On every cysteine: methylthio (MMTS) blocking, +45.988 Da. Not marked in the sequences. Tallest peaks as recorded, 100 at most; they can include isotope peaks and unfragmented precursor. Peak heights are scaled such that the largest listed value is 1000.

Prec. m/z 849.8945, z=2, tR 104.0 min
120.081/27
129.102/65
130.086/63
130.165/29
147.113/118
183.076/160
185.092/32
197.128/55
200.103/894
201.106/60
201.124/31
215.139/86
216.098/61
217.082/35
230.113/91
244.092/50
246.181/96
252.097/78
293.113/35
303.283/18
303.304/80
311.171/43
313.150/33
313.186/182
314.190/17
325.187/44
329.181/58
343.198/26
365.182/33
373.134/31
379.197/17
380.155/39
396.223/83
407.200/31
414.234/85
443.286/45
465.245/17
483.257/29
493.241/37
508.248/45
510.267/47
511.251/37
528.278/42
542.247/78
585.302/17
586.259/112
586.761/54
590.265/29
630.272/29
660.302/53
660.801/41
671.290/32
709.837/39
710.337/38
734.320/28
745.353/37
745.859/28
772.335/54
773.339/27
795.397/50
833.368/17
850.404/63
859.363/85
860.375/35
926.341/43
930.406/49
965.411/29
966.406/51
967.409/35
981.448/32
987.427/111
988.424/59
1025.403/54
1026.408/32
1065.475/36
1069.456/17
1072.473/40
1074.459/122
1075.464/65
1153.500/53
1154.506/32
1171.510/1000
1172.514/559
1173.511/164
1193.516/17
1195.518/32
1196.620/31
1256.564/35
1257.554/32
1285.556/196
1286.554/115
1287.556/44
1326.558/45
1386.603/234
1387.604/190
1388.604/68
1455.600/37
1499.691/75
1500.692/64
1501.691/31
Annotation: 1171.510 y11, 200.103 b2, 1172.514 y11 isotope, 1386.603 y13, 1285.556 y12, 1387.604 y13 isotope, 313.186 b3, 1173.511 y11 2nd isotope, 183.076 b2-NH3, 1074.459 y10, 147.113 y1, 1286.554 y12 isotope, 586.259 y11 2+, 987.427 y9, 246.181 y2, 215.139 int IT, 859.363 y7, 414.234 b4, 396.223 b4-H2O, 542.247 y4, 1499.691 y14, 1388.604 y13 2nd isotope, 129.102 y1-H2O, 1075.464 y10 isotope, 1500.692 y14 isotope, 130.086 y1-NH3, 216.098 int TN, 201.106 b2 isotope, 988.424 y9 isotope, 329.181 int ITN, 197.128 int IT-H2O, 586.761 y11 2+ isotope, 772.335 y6, 1153.500 y11-H2O, 930.406 y8, 510.267 b5-H2O, 1287.556 y12 2nd isotope, 325.187 int QIT-H2O, 311.171 int ITN-H2O, 528.278 b5, 511.251 b5-NH3, 313.150 int TNP, 671.290 y5, 1154.506 y11-H2O isotope, 185.092 int PS, 1501.691 y14 2nd isotope, 773.339 y6 isotope, 120.081 Imm-F, 343.198 int QIT, 314.190 b3 isotope
Leading candidate: AQITNPSGASTECFVK, probability 0.99
Modified residues: only the fixed ones
Formula: C71H115N19O25S2
Matched intensity: 76%
Bond coverage: 13 of 15
Source protein: Filamin-B (Flnb, Q80X90)
Protein's organism: Mus musculus

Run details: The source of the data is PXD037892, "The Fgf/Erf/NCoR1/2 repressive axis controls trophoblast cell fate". Source organism: Mus musculus. The sample: strain: TSGFP trophoblast stem cell line; material: trophoblast stem cells; genotype: Tbl1x-3xFlag overexpression; treatment: PD0325901; dose: 3 µM; extract: anti-FLAG co-immunoprecipitation of nuclear extract, on-bead digest; method: Q Exactive HF. Proteins were subjected to digestion with trypsin. The technique used to fragment the peptides was HCD.